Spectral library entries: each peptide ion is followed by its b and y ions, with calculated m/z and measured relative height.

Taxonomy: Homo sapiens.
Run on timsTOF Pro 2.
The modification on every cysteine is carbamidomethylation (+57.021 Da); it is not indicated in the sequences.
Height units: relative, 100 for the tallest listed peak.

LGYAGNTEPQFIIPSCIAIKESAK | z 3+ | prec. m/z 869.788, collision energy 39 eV
305.182 6 y3
334.176 41 b3
338.205 33 y6^2
405.213 27 b4
462.235 35 b5
510.281 14 y9^2
562.320 7 y5
576.278 24 b6
602.324 100 y11^2
658.866 40 y12^2
675.404 29 y6
746.441 31 y7
788.942 12 y14^2
806.368 24 b8
859.525 6 y8
901.498 31 y16^2
903.421 23 b9
966.019 6 y17^2
1016.543 6 y18^2
1019.555 23 y9
1031.479 44 b10
1073.564 24 y19^2
1102.075 19 y20^2
1106.587 6 y10
1137.594 18 y21^2
1178.548 12 b11
1195.607 14 b22^2
1203.640 36 y11
1219.125 19 y22^2
1247.636 32 y23^2
1291.632 6 b12
1316.724 22 y12
1404.716 17 b13
1429.808 20 y13

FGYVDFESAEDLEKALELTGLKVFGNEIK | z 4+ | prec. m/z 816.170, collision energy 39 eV
260.197 34 y2
368.160 93 b3
467.229 51 b4
467.771 78 y8^2
503.282 37 y4
552.824 17 y10^2
560.304 36 y5
582.256 17 b5
603.348 63 y11^2
659.890 36 y12^2
806.441 17 y7
816.472 78 y15^2
934.536 73 y8
1059.096 100 y19^2
1104.641 17 y10
1123.618 39 y20^2
1159.136 17 y21^2
1202.652 44 y22^2
1447.816 20 y13

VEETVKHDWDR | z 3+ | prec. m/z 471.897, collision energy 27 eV
229.118 27 b2
290.146 78 y2
364.659 65 y5^2
428.707 23 y6^2
459.209 23 b4
476.225 95 y3
478.241 57 y7^2
528.765 40 y8^2
591.252 62 y4
593.286 64 y9^2
620.286 57 b10^2
657.807 38 y10^2
728.311 100 y5
856.406 53 y6
955.474 26 y7
1056.522 26 y8

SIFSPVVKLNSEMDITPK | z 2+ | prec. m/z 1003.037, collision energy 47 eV
244.166 77 y2
345.213 67 y3
458.297 28 y4
631.345 87 b6
1147.566 38 y10
1275.661 90 y11
1570.851 100 y14

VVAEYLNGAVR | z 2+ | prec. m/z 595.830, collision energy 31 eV
274.187 55 y2
516.289 100 y5
629.373 61 y6
792.436 98 y7
921.479 64 y8
992.516 25 y9

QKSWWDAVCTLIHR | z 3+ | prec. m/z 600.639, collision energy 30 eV
312.178 44 y2
320.200 55 y5^2
400.216 100 y6^2
425.262 77 y3
451.711 89 b7^2
485.269 15 y8^2
530.272 16 b4
538.346 75 y4
542.782 79 y9^2
639.394 73 y5
799.424 74 y6
836.425 53 y13^2
898.493 14 y7
902.416 36 b7
969.530 15 y8
1001.484 74 b8
1084.557 14 y9

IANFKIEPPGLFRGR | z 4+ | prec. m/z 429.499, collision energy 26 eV
353.211 50 y6^2
401.738 54 y7^2
450.264 100 y8^2
505.787 52 b9^2
514.785 60 y9^2
571.327 22 y10^2
574.335 33 b5
635.375 31 y11^2
687.419 48 b6
708.909 55 y12^2
742.425 46 b13^2
802.468 25 y7
899.521 20 y8

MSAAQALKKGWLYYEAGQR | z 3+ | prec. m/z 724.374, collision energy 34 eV
360.199 100 y3
361.154 68 b4
401.218 56 b8^2
431.236 13 y4
489.213 66 b5
500.248 40 y8^2
560.250 25 b6
560.279 47 y5
643.358 55 b12^2
673.334 42 b7
685.846 45 y11^2
723.342 73 y6
724.890 25 b13^2
749.894 34 y12^2
801.429 12 b8
806.421 64 b14^2
806.436 14 y13^2
841.954 13 y14^2
886.405 31 y7
905.984 55 y15^2
906.461 49 b16^2
941.502 55 y16^2
977.021 68 y17^2
999.489 78 y8
1020.537 66 y18^2
1172.625 56 b11
1185.569 12 y9
1242.590 27 y10
1285.708 14 b12
1370.685 31 y11

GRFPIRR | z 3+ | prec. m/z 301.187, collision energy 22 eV
214.130 51 b2
271.182 100 y4^2
331.220 46 y2
344.716 89 y5^2
361.198 36 b3
444.304 35 y3
541.357 100 y4

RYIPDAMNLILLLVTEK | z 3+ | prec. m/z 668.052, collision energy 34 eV
276.155 50 y2
377.203 71 y3
424.210 22 b7^2
433.256 81 b3
476.271 50 y4
481.232 30 b8^2
521.350 20 y9^2
537.774 22 b9^2
589.356 47 y5
594.316 96 b10^2
645.336 39 b5
650.858 46 b11^2
702.440 33 y6
707.400 36 b12^2
716.373 100 b6
815.524 52 y7
847.413 10 b7
928.608 41 y8
961.456 70 b8
1041.692 24 y9
1074.540 57 b9
1155.735 10 y10
1187.624 32 b10
1300.708 11 b11

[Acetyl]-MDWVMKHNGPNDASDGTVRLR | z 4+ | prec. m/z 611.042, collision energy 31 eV
288.203 87 y2
351.224 84 y6^2
408.738 47 y7^2
417.188 100 b6^2
452.254 13 y8^2
487.773 41 y9^2
545.286 64 y10^2
574.233 27 b4
602.307 28 y11^2
650.834 71 y12^2
679.345 64 y13^2
701.442 53 y6
736.366 73 y14^2
804.896 33 y15^2
868.943 47 y16^2

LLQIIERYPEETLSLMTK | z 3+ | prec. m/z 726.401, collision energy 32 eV
355.234 64 b3
397.228 41 y7^2
433.777 100 b7^2
468.318 12 b4
574.797 58 y10^2
579.317 37 y5
581.402 32 b5
656.329 12 y11^2
710.445 83 b6
734.379 12 y12^2
798.901 62 y13^2
843.459 12 b14^2
855.443 80 y14^2
911.985 43 y15^2
976.014 73 y16^2